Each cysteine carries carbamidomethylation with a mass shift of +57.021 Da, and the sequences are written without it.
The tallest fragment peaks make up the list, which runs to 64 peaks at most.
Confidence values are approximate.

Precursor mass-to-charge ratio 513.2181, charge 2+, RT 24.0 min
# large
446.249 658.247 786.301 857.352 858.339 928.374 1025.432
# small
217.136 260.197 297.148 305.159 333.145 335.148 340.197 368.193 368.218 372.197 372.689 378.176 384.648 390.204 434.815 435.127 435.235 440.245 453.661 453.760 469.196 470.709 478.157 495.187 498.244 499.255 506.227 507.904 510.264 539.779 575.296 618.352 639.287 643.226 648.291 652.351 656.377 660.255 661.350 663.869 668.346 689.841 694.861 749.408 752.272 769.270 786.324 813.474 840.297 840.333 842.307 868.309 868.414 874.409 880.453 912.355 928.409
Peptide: PAAQYCCR (99%)
Bond coverage: 6 of 7
Neutral mass: 1024.422 Da
Peaks accounted for: 335.148 (y2), 340.197 (a4), 368.193 (b4), 478.157 (y3-NH3), 495.187 (y3), 658.247 (y4), 769.270 (y5-NH3), 786.301 (y5), 840.297 (y6-NH3), 857.352 (y6), 928.374 (y7), 1025.432 (precursor)

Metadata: This sample is of Mus musculus origin. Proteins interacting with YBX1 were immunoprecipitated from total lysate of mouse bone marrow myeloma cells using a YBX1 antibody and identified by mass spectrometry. Sample details: material: bone marrow myeloma cells; treatment: immunoprecipitation with anti-YBX1 antibody; extract: YBX1 immunoprecipitate, in-gel trypsin digest. enzyme=trypsin. Spectra were acquired by CID fragmentation; the instrument was Q Exactive HF.